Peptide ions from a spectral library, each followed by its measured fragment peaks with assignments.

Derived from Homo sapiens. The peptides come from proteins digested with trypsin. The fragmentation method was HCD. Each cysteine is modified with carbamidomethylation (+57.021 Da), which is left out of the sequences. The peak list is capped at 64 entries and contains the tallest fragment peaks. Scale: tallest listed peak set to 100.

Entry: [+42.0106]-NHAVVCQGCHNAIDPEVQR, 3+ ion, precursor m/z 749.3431
110.071	18.6 H immonium
156.076	5.4
175.119	6.0 y(1)
209.103	6.9 int. HA
217.072	4.5
231.088	12.8
235.082	8.5
248.114	15.3
262.086	8.1
266.124	5.0 a(2)
276.109	29.8 b(2)-18
277.093	25.7 b(2)-17
294.119	28.1 b(2)
347.145	13.3 b(3)-18
365.156	22.4 b(3)
402.246	5.5 y(3)
444.282	3.7
446.217	7.6 b(4)-18
464.226	13.0 b(4)
545.282	5.1 b(5)-18
563.290	4.3 b(5)
582.250	5.0
589.799	11.6 y(10)^2+
617.754	3.6
628.341	100.0 y(5)
651.265	6.7 b(11)-18^2+
660.269	3.8 b(11)^2+
669.812	4.9 y(11)^2+
686.780	9.0 b(12)-18^2+
695.794	5.5 b(12)^2+
697.327	36.6 y(18)^3+
713.362	9.7
717.987	8.4
723.659	7.0
723.992	17.7
729.008	4.6
729.662	11.2
731.377	26.6
732.318	9.0
737.668	14.8
743.346	52.7 parent-18^3+
743.673	87.3 parent-17^3+
753.839	4.6 y(13)-17^2+
800.844	10.5 b(14)-18^2+
809.841	10.2 b(14)^2+
842.367	22.3 y(14)^2+
856.450	17.4 y(7)
883.387	4.5 y(15)-17^2+
891.902	36.4 y(15)^2+
927.488	21.1 y(8)
932.922	4.8 y(16)-17^2+
941.438	37.5 y(16)^2+
968.443	7.6 y(17)-17^2+
976.956	72.3 y(17)^2+
1026.431	4.0
1041.537	21.7 y(9)
1056.397	4.6
1138.426	9.1
1155.469	8.4
1156.456	3.9
1178.606	6.9
1237.500	6.1
1254.538	7.4
1325.575	13.1
P(correct): 0.99

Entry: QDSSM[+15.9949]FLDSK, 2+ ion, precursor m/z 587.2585
110.071	9.6
120.081	11.4 F immonium
129.066	9.3
129.102	54.1 y(1)-18
130.086	15.4 y(1)-17
136.076	17.9
143.118	18.3
147.113	38.6 y(1)
155.082	7.1
171.113	11.9
175.119	19.4
181.061	19.5
185.092	9.6
198.087	14.1
199.072	7.4
204.134	11.4
213.087	22.5
215.139	8.2
216.134	16.8 y(2)-18
226.082	14.1 b(2)-18
227.066	12.3 b(2)-17
234.145	100.0 y(2)
242.150	10.4
243.144	12.7
244.093	10.6 b(2)
274.188	7.3
303.178	7.3
331.162	8.1 y(3)-18
342.203	7.1
349.172	51.1 y(3)
355.125	7.8
365.109	17.4
383.120	20.2
401.130	9.4 b(4)-17
462.256	34.8 y(4)
466.155	9.5
530.155	20.0
546.256	14.7
548.167	9.0 b(5)-17
558.817	10.5
578.252	14.4 parent-18^2+
602.335	8.5
609.324	40.8 y(5)
630.251	9.5
635.261	8.6
638.355	12.4
692.360	10.8 y(6)-64
694.254	7.9 b(6)-18
694.395	9.5
744.361	7.0
756.360	11.6 y(6)
758.920	9.0
773.402	10.7
779.392	14.1 y(7)-64
789.422	7.0
843.388	11.1 y(7)
858.361	21.6
859.353	7.8
866.424	18.8 y(8)-64
890.444	8.2
901.505	7.2
904.452	8.0
922.364	11.6 b(8)-18
981.451	9.4 y(9)-64
P(correct): 0.99

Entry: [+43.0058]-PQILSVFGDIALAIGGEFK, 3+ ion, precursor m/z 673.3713
101.072	5.3 Q immonium
113.071	19.2 a(1)
115.765	3.3
120.081	43.1 F immonium
129.102	13.5 y(1)-18
132.694	3.4
133.086	18.2
136.076	3.3
141.066	18.2 b(1)
143.118	3.3
147.113	8.2 y(1)
154.278	3.4
157.134	8.2 int. IA-28
158.092	26.8
168.056	3.1
177.112	7.4
184.074	14.9
185.128	8.3 int. IA
187.108	3.8 int. SV
201.124	6.2 int. LS
226.119	12.1
228.134	3.6 int. IGG
241.129	7.7 a(2)
252.098	4.8 b(2)-17
255.809	3.2
267.941	3.6
269.125	100.0 b(2)
272.171	3.2
279.572	3.4
280.385	3.3
282.181	4.2 int. LSV-18
282.282	3.4
294.181	21.2 y(2)
300.192	3.8 int. LSV
311.213	4.3
320.124	16.6 int. FGD
323.275	6.0
325.292	4.4
339.270	14.4
354.212	16.7 a(3)
382.209	74.9 b(3)
383.207	5.7
383.296	4.8
405.209	3.7 y(3)-18
480.245	14.3 y(4)
495.293	31.1 b(4)
515.276	3.3
537.265	43.0 y(5)
564.310	15.1 b(5)-18
650.351	32.0 y(6)
651.344	5.2
663.381	14.5 b(6)-18
721.388	40.8 y(7)
834.474	36.4 y(8)
905.508	40.4 y(9)
1190.619	7.5
1337.691	4.9
1976.901	4.2
P(correct): 0.99